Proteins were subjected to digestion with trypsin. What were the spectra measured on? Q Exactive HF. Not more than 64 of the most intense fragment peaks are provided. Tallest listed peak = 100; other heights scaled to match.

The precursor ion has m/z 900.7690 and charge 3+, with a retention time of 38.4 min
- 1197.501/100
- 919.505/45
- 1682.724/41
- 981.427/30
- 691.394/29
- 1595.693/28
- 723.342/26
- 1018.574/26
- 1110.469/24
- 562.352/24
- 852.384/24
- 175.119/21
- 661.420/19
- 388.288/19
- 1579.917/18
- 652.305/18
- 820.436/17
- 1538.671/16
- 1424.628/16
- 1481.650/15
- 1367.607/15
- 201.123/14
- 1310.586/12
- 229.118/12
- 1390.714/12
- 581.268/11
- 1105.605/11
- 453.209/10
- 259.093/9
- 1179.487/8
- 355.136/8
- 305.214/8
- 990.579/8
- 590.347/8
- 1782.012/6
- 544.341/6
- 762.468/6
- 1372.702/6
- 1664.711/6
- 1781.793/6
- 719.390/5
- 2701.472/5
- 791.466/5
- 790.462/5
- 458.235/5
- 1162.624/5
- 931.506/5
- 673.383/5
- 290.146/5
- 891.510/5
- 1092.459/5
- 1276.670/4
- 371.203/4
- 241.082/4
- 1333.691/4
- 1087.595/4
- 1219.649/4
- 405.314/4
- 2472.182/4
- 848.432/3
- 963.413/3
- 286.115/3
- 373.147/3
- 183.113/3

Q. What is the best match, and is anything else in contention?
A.
1. VEK(+304.21)EEVSGGGGGISEEEAAQYDR 0.99

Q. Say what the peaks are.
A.
- y1, 175.119
- y2, 290.146
- y3, 453.209
- y4, 581.268
- y5, 652.305
- y6, 723.342
- y7, 852.384
- y8, 981.427
- y9, 1110.469
- y10, 1197.501
- y11, 1310.586
- y12, 1367.607
- y13, 1424.628
- y14, 1481.650
- y15, 1538.671
- y16, 1595.693
- y17, 1682.724
- y18, 1781.793
- y21, 2472.182
- b2, 229.118
- b3, 661.420
- b4, 790.462
- b5, 919.505
- b6, 1018.574
- b7, 1105.605
- b8, 1162.624
- b9, 1219.649
- b10, 1276.670
- b11, 1333.691
- b12, 1390.714
- y8-H2O, 963.413
- y9-H2O, 1092.459
- y10-H2O, 1179.487
- y17-H2O, 1664.711
- b7-H2O, 1087.595
- b12-H2O, 1372.702
- a2, 201.123
- a4, 762.468
- a5, 891.510
- a6, 990.579
- internal EE-H2O, 241.082
- internal EE, 259.093
- internal EK(+304.21)-H2O, 544.341
- internal EK(+304.21), 562.352
- internal EK(+304.21)E-H2O, 673.383
- internal EK(+304.21)E, 691.394
- internal EK(+304.21)EE, 820.436
- cleaved tag, 305.214
- b4 iso1, 791.466

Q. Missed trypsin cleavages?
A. Missed after K3; count 1.